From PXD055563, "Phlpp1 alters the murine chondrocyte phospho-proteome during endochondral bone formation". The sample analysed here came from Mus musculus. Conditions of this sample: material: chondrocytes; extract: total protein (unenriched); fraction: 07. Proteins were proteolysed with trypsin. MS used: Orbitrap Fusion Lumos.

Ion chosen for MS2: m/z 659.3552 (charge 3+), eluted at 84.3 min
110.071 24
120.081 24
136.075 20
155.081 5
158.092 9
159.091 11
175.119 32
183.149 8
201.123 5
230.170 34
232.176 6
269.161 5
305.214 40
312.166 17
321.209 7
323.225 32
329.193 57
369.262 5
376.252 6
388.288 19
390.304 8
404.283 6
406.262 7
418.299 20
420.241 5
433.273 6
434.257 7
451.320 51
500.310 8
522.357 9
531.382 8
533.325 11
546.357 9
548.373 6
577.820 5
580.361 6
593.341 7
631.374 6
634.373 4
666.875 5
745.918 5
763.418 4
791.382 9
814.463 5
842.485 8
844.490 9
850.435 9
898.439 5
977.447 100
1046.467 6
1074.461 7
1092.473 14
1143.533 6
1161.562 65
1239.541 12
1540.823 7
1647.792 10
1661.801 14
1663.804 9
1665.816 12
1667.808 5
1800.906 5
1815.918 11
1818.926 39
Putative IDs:
  [+304.2071]-K[+304.2071]FN[+0.9840]GEFWEPGR	very strong, 99%
Modifications: a TMTpro tag on the N-terminus, a TMTpro tag on K1 and deamidation on N3
Elemental formula: C80[13C]14H136N18[15N]4O24
Theoretical neutral mass: 1975.0449 Da
Precursor error: -0.6 ppm
Matched intensity: 38%
Cleavages seen: 7 of 10
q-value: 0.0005
Protein's organism: Mus musculus
Order not shown by the fragments: G4-E5, W7-E8, P9-G10
Assigned peaks: Imm-F (120.081), y1-NH3 (158.092), Imm-W (159.091), y1 (175.119), cleaved tag (305.214), y3-NH3 (312.166), y3 (329.193), b1(2+) (369.262), b3(2+) (500.310), b5(2+) (593.341), b6(2+) (666.875), y6 (791.382), y8 (977.447), y9-H2O (1074.461), y9 (1092.473), y10 (1239.541)